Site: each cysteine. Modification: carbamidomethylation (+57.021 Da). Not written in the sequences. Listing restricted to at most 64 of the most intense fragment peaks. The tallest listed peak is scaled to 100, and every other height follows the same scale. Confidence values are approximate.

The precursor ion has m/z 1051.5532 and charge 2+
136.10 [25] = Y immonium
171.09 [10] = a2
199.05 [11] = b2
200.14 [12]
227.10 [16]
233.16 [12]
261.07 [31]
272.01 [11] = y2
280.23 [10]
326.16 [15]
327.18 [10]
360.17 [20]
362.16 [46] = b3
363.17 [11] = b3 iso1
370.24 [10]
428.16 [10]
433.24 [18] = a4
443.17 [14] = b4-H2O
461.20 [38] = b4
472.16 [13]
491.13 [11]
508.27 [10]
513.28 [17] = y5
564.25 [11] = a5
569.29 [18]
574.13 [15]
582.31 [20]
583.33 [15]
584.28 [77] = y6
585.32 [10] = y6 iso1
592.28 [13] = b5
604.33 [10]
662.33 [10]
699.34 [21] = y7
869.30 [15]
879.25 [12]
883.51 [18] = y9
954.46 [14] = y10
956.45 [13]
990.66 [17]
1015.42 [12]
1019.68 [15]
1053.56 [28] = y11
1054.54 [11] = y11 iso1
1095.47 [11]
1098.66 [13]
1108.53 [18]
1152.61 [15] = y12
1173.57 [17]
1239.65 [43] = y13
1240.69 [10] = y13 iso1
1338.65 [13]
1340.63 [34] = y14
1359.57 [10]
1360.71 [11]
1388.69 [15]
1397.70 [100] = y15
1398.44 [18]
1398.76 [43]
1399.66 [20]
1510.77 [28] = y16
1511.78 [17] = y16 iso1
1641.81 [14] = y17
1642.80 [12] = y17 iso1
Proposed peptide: TPYVMIGTSVVAAIDAGPSPR
Estimated probability: 0.99
Runners-up: none found
Modifications: none; Molecular formula: C93H152N24O29S; Monoisotopic mass: 2101.0878 Da; Precursor error: +1.9 ppm; Cleavages seen: 15 of 20; Protein: 3-dehydroquinate synthase (Tery_2977, Q110D9); Species: Trichodesmium erythraeum; Neutral mass: 2101.092 Da

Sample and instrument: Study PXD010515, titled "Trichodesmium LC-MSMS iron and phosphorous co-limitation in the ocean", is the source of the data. The sample comes from Trichodesmium erythraeum IMS101. Recorded for this sample: strain: IMS101. Peptides were produced with trypsin as the protease. For these measurements the instrument was Orbitrap Fusion. Fragment m/z values are accurate only to about 0.5.